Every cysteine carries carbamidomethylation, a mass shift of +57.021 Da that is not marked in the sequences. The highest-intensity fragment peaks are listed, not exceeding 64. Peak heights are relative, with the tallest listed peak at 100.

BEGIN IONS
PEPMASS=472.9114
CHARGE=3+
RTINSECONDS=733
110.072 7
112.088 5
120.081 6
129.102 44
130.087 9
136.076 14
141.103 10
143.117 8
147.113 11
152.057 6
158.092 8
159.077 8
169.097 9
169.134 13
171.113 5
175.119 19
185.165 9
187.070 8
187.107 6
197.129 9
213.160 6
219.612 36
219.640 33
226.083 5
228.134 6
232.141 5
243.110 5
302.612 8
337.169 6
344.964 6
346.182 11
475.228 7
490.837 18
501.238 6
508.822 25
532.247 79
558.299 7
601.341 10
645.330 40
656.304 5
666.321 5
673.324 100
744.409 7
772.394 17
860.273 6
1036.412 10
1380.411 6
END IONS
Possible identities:
1. ATRTQDVLGENGR (prob. 0.99)
Molecular formula: C56H97N21O22; Mass error: +0.5 ppm; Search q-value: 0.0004; Source protein: Small ribosomal subunit protein uS3 (RPS3, P05750); Protein positions: 52-64; Precursor neutral mass: 1415.712 Da
What each peak is: 673.324 b6, 532.247 y5, 645.330 y6, 175.119 y1, 772.394 b7, 346.182 y3, 185.165 int(VL-CO), 158.092 y1-NH3, 159.077 int(GE-CO), 143.117 int(LG-CO), 187.070 int(GE), 475.228 y4, 558.299 b5, 744.409 y7, 213.160 int(VL), 337.169 b6^2, 501.238 int(RTQD), 171.113 int(LG), 112.088 R-NH3 immonium, 232.141 y2, 656.304 b6-NH3

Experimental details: The biological source of the sample is Saccharomyces cerevisiae. Recorded for this sample: strain: BY4741; material: anti-HA immunoprecipitate of cell lysate; genotype: rub1 deletion expressing HA-tagged yeast Rub1; treatment: anti-HA immunoprecipitation; medium: YPD; extract: in-gel tryptic digest. Proteolysis: trypsin. Data were collected with HCD fragmentation on Q Exactive HF.